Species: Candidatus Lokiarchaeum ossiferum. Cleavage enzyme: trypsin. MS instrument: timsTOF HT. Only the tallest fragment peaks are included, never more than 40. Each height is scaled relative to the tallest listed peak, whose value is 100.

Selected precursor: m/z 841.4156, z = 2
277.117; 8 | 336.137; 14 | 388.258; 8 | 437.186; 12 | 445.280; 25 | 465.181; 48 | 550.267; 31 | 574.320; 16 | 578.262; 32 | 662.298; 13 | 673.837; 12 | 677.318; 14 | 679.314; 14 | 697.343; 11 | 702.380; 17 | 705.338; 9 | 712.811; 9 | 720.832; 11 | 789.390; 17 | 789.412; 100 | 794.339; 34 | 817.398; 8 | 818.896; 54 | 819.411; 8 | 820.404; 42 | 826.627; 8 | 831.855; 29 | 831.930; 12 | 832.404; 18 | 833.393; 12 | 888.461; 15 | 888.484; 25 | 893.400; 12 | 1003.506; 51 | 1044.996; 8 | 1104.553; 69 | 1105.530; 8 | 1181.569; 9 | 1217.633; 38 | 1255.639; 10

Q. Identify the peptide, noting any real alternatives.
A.
  MGFELTDVSQEGLQK (0.99)

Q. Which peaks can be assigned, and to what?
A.
| m/z | ion |
|---|---|
| 388.258 | y(3) |
| 445.280 | y(4) |
| 574.320 | y(5) |
| 702.380 | y(6) |
| 789.412 | y(7) |
| 888.484 | y(8) |
| 1003.506 | y(9) |
| 1104.553 | y(10) |
| 1217.633 | y(11) |
| 673.837 | y(12)^2 |
| 336.137 | b(3) |
| 465.181 | b(4) |
| 578.262 | b(5) |
| 679.314 | b(6) |
| 794.339 | b(7) |
| 893.400 | b(8) |
| 437.186 | a(4) |
| 550.267 | a(5) |
| 832.404 | prec-H2O^2 |
| 277.117 | int(FE) |

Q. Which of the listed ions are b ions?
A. b3, b4, b5, b6, b7 and b8.